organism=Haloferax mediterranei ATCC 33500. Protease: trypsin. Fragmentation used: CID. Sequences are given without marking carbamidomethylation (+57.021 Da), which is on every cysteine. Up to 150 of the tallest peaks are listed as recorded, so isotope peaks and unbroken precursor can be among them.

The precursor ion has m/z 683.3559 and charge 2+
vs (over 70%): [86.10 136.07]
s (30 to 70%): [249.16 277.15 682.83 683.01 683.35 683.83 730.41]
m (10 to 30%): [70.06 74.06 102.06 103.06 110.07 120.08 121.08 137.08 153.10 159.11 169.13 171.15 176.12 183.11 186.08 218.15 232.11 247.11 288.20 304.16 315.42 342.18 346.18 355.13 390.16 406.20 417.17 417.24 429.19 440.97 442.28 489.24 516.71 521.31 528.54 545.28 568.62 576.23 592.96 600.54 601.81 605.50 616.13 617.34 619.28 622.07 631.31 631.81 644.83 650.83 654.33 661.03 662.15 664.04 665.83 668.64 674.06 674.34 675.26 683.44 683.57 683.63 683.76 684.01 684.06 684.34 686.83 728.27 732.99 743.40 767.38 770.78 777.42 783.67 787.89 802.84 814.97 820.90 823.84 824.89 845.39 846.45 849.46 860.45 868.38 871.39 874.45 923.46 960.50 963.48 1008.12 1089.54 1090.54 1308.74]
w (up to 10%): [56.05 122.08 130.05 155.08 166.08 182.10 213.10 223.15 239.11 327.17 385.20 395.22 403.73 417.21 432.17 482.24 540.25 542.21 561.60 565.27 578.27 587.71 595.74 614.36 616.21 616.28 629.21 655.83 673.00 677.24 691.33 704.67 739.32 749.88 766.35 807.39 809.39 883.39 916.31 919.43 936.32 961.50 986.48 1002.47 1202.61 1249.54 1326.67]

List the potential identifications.
YLETELAEELR
How sure: highly likely, 90%

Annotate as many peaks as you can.
288.20 is y2 +LR | 417.24 is y3 +E | 730.41 is y6 +LAE | 960.50 is y8 +TE | 1089.54 is y9 +E | 545.28 is y9 2+ | 1202.61 is y10 +L | 601.81 is y10 2+ | 277.15 is b2 +YL | 406.20 is b3 +E | 489.24 is b4-H2O | 249.16 is a2 | 674.34 is precursor-H2O 2+ | 683.35 is precursor 2+ | 74.06 is imm. T | 86.10 is imm. L/I | 136.07 is imm. Y | 137.08 is imm. Y isotope | 961.50 is y8 isotope | 1090.54 is y9 isotope

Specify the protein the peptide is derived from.
Aspartate kinase (HFX_2341, I3R718), residues 149 to 159.

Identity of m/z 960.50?
Peak m/z 960.50 -> y8: the last 8 residues (TELAEELR), charge 1+.